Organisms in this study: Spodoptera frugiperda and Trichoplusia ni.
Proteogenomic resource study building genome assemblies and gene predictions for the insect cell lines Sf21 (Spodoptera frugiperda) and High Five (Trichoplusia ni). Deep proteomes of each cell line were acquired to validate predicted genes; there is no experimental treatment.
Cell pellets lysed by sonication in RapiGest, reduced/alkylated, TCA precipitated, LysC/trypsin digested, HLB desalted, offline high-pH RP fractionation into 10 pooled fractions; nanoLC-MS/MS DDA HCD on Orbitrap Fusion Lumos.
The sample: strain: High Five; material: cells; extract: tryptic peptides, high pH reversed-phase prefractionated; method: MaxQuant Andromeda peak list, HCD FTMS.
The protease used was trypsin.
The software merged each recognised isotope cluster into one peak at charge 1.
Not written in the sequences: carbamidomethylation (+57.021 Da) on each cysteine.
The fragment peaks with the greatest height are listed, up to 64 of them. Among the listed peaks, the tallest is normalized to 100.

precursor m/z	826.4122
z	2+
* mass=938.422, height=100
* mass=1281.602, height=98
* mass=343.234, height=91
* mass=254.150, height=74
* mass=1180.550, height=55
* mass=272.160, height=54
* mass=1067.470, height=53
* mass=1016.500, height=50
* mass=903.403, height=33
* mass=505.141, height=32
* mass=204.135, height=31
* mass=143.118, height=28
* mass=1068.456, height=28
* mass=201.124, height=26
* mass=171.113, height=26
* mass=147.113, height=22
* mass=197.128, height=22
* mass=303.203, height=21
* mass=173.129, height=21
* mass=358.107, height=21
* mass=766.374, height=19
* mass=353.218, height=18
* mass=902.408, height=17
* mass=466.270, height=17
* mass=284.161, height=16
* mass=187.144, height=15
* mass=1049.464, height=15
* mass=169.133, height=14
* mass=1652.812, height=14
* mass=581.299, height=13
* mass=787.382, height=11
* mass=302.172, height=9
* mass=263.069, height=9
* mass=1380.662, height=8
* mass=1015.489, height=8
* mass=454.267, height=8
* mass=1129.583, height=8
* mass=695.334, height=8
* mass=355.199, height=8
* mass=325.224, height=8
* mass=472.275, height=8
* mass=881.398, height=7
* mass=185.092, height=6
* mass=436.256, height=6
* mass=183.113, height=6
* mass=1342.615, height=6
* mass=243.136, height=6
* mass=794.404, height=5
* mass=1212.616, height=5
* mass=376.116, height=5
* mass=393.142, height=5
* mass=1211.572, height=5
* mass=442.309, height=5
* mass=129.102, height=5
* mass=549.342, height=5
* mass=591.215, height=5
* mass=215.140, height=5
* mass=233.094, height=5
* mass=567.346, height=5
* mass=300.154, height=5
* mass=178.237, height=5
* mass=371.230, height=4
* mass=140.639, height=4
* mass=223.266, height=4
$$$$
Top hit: GITVTLEGDANDYVGK, almost certain
Molecular formula: C71H114N18O27
Calculated monoisotopic mass: 1650.8101 Da
Explained intensity: 74%
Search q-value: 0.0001
Neutral mass: 1650.810 Da
Order not shown by the fragments: G1-I2
Fragment annotation:
- y_1-H2O, 129.102
- a_2, 143.118
- y_1, 147.113
- b_2, 171.113
- internal TV-CO, 173.129
- internal TV-H2O, 183.113
- internal IT-CO, 187.144
- internal IT-H2O, 197.128
- internal TV, 201.124
- y_2, 204.135
- internal IT, 215.140
- internal LE, 243.136
- b_3-H2O, 254.150
- b_3, 272.160
- internal TVT-H2O, 284.161
- internal LEG, 300.154
- internal TVT, 302.172
- y_3, 303.203
- a_4, 343.234
- b_4-H2O, 353.218
- b_4, 371.230
- internal NDY, 393.142
- b_5-H2O, 454.267
- y_4, 466.270
- b_5, 472.275
- b_6-H2O, 567.346
- y_5, 581.299
- y_6, 695.334
- y_7, 766.374
- y_8, 881.398
- y_9, 938.422
- y_10-H2O, 1049.464
- y_10, 1067.470
- y_11, 1180.550
- y_12, 1281.602
- y_13, 1380.662